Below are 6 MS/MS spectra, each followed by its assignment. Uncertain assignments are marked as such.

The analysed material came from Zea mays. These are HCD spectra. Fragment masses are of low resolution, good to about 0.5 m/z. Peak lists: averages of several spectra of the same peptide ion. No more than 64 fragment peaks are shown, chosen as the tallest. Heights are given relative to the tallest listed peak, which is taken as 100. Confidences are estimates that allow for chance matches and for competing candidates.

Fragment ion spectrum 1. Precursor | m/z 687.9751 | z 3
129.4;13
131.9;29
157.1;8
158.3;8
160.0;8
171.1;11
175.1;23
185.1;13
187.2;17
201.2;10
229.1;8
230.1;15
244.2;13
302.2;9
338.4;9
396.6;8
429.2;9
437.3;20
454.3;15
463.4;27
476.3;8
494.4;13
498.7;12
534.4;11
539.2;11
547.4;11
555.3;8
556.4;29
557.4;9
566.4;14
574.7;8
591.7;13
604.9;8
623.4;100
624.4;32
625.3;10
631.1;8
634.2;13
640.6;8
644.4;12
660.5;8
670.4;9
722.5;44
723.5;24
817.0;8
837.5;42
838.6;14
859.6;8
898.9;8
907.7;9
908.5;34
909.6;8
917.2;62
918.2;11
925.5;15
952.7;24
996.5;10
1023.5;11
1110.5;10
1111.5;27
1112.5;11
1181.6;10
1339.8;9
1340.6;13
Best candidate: SAAPGSHDGTASDADVGEVYR
Probability: 99%
Other possibilities: none close
Identified fragments: 157.1: y1-H2O, 175.1: y1, 230.1: b3, 338.4: y2, 437.3: y3, 566.4: y4, 591.7: y11++, 623.4: y5, 624.4: y5 M+1, 670.4: y13++, 722.5: y6, 837.5: y7, 838.6: y7 M+1, 859.6: y17-H2O++, 908.5: y8, 909.6: y8 M+1, 917.2: y18++, 952.7: y19++, 1023.5: y9, 1110.5: y10, 1181.6: y11, 1339.8: y13, 1340.6: b15

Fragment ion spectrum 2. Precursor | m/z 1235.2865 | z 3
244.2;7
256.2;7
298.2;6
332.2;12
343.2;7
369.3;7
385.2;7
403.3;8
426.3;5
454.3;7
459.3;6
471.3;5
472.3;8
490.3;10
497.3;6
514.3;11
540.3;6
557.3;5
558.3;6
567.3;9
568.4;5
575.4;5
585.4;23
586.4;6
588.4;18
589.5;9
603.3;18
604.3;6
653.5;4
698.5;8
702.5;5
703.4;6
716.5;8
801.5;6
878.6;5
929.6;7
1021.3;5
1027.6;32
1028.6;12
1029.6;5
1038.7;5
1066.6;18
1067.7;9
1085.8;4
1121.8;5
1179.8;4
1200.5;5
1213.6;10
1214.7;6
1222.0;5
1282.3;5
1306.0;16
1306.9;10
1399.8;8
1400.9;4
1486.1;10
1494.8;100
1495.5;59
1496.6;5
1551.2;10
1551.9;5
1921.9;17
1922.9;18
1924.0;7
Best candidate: TDDASLIPAEQ[Deamidated]YLVQHPGPASISVSVPNLDEGNLR
Probability: 40%
Other possibilities: TDDASLIPAEQYLVQ[Deamidated]HPGPASISVSVPNLDEGNLR, probability 40%; TDDASLIPAEQYLVQHPGPASISVSVPN[Deamidated]LDEGNLR, probability 5%
Identified fragments for the first candidate: 332.2: b3, 403.3: b4, 459.3: y4, 472.3: b5-H2O, 490.3: b5, 514.3: y9++, 575.4: a6, 585.4: b6-H2O, 586.4: b6-H2O M+1, 588.4: y5, 589.5: y5 M+1, 603.3: b6, 604.3: b6 M+1, 698.5: b7-H2O, 703.4: y6, 716.5: b7, 1027.6: y9, 1028.6: y9 M+1, 1066.6: y30-H2O+++ or y30-NH3+++, 1213.6: y11, 1214.7: y11 M+1, 1399.8: y13, 1400.9: y13 M+1, 1486.1: y28-H2O++ or y28-NH3++, 1494.8: y28++, 1551.2: y29++, 1921.9: y19, 1922.9: y19 M+1

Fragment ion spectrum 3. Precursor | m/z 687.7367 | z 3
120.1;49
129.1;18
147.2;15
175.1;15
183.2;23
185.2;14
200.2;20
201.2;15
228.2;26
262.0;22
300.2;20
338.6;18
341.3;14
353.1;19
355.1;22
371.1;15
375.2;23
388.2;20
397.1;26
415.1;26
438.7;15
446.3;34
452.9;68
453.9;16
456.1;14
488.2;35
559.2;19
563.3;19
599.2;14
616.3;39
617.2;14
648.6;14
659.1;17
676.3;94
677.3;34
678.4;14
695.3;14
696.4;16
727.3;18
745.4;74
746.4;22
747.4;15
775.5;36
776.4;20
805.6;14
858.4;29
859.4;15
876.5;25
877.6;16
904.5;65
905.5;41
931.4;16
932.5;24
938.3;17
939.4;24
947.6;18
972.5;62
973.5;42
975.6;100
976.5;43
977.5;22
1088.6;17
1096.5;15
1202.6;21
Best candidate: VPRPILVEAIN[Deamidated]IEGLALDK
Probability: 99%
Other possibilities: none close
Identified fragments: 129.1: y1-H2O, 147.2: y1, 262.0: y2, 338.6: b6++, 353.1: b3, 375.2: y3, 388.2: b7++, 446.3: y4, 452.9: b8++, 488.2: b9++, 559.2: y5, 563.3: b5, 616.3: y6, 617.2: y6 M+1, 659.1: b12++, 676.3: b6, 677.3: b6 M+1, 727.3: y7-H2O, 745.4: y7, 746.4: y7 M+1, 775.5: b7, 776.4: b7 M+1, 858.4: y8, 859.4: y8 M+1, 876.5: a8, 904.5: b8, 905.5: b8 M+1, 975.6: b9, 976.5: b9 M+1, 1088.6: b10

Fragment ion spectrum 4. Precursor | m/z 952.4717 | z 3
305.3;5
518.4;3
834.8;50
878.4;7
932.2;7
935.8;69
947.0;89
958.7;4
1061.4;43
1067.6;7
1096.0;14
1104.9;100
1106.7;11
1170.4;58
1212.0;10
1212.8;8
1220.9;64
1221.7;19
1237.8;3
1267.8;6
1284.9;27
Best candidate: TSVQTMSNHSDQVWAVAFRPPGGAGVR
Probability: 90%
Other possibilities: none close
Identified fragments: 834.8: y16++, 935.8: y18++, 1061.4: y20++, 1067.6: y11-NH3, 1096.0: y21-H2O++ or y21-NH3++, 1104.9: y21++, 1170.4: y22++ or b21++, 1212.0: y23-H2O++ or y23-NH3++, 1220.9: y23++, 1237.8: y13-NH3, 1284.9: y24++

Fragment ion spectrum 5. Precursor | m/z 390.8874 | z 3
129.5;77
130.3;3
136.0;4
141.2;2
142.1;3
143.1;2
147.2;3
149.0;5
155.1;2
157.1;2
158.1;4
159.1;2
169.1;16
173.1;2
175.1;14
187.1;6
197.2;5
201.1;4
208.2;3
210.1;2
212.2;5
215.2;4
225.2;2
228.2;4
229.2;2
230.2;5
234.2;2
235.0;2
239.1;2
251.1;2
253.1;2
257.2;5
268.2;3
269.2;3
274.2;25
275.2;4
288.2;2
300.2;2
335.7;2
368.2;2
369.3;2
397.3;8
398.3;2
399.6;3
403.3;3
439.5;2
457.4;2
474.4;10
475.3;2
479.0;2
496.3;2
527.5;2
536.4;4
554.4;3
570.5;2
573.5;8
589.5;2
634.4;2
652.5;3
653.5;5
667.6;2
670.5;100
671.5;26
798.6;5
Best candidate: VDGTQPVTVVR
Probability: 99%
Other possibilities: none close
Identified fragments: 158.1: y1-NH3, 175.1: y1, 197.2: b2-H2O, 215.2: b2, 274.2: y2, 457.4: y4-NH3, 474.4: y4, 475.3: y4 M+1, 536.4: y10++, 573.5: y5, 652.5: y6-H2O, 653.5: y6-NH3, 670.5: y6, 671.5: y6 M+1

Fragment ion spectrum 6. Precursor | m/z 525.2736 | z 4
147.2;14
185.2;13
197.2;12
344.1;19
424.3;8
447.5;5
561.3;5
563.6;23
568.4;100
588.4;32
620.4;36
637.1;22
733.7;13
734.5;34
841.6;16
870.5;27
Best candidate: RPSQVIGM[Oxidation]HFFNPPPVMK
Probability: 35%
Other possibilities: RPSQVIGMHFFNPPPVM[Oxidation]K, probability 20%
Identified fragments for the first candidate: 147.2: y1, 568.4: b5